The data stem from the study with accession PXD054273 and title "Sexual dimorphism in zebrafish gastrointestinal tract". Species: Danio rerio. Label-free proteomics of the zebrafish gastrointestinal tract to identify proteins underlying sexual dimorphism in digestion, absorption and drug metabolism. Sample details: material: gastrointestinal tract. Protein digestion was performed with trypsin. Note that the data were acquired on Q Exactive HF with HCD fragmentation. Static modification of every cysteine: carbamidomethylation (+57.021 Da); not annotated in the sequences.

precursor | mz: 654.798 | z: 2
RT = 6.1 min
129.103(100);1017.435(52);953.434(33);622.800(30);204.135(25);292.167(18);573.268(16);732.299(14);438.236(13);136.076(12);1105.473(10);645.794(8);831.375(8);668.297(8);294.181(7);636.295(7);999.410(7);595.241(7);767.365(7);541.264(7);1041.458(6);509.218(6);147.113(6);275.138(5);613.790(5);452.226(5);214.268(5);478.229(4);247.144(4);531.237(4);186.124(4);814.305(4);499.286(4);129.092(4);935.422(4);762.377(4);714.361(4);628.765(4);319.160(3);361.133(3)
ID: YKGEVHM(+15.99)EDGK
Certainty: very strong
PTMs: oxidation on M7 | Elemental formula: C55H85N15O20S | Monoisotopic mass: 1307.5816 Da | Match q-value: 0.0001 | Protein: Glyceraldehyde-3-phosphate dehydrogenase 2 (gapdh-2, Q5MJ86) | Neutral mass: 1307.581 Da
Fragment matches: 129.10 y1-H2O, 136.08 immonium Y, 147.11 y1, 186.12 y2-H2O, 204.14 y2, 275.14 b2-NH3, 292.17 b2, 319.16 y3, 478.23 b4, 509.22 y9²⁺, 573.27 y10²⁺, 595.24 y5, 622.80 prec-CH4SO²⁺, 645.79 prec-H2O²⁺, 668.30 y6-CH4SO, 714.36 b6, 732.30 y6, 767.37 y7-CH4SO, 831.38 y7, 953.43 y9-CH4SO, 999.41 y9-H2O, 1017.44 y9, 1105.47 b9